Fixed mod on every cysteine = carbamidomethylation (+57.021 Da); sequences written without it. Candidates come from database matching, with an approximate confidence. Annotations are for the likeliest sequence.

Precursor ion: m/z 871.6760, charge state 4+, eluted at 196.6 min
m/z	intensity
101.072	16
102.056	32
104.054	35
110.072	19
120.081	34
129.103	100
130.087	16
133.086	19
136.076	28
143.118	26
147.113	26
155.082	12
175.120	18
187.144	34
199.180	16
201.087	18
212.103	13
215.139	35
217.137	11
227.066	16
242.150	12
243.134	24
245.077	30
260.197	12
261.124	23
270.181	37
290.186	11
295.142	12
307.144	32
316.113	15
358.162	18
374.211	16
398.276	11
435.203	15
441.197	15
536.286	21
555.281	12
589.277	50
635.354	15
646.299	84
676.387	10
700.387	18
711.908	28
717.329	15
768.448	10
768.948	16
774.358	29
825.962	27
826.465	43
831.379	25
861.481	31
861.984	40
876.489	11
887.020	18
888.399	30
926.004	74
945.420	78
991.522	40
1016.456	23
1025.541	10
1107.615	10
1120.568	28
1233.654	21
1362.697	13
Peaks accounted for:
101.072 imm. Q
102.056 imm. E
104.054 imm. M
129.103 y1-H2O
130.087 y1-NH3
143.118 a2
147.113 y1
155.082 internal-GP
201.087 internal-EA
212.103 internal-GPG
215.139 internal-LE-CO
227.066 internal-ED-H2O
242.150 internal-LQ
243.134 internal-LE
245.077 internal-ED
295.142 y6++
307.144 y2
316.113 internal-DAE
358.162 internal-LED
398.276 b4
435.203 y4
589.277 y6
646.299 y7
676.387 b12++
711.908 b13++
717.329 y8
768.448 b14++
768.948 b14++ isotope
774.358 y9
825.962 b15++
826.465 b15++ isotope
831.379 y10
861.481 b16++
861.984 b16++ isotope
888.399 y11
926.004 b17++
945.420 y12
991.522 b18++
1016.456 y13
Proposed peptide: GLKVDLAQRLQEALDAEMLEDEAGGGGAGPGGACK [confident, 99%]
Theoretical neutral mass: 3482.6770 Da
Precursor error: -0.6 ppm
Intensity explained: 71%
Source protein: Heterogeneous nuclear ribonucleoprotein U-like protein 2 (HNRNPUL2, Q1KMD3)
Taxon: Homo sapiens
Measured neutral mass: 3482.675 Da

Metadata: The sample originates from Homo sapiens. Sample details: material: peripheral blood mononuclear cells; treatment: untreated control; extract: nuclear proteins; method: Q Exactive LC-MS/MS. Digestion enzyme: trypsin. MS2 fragmentation method: HCD.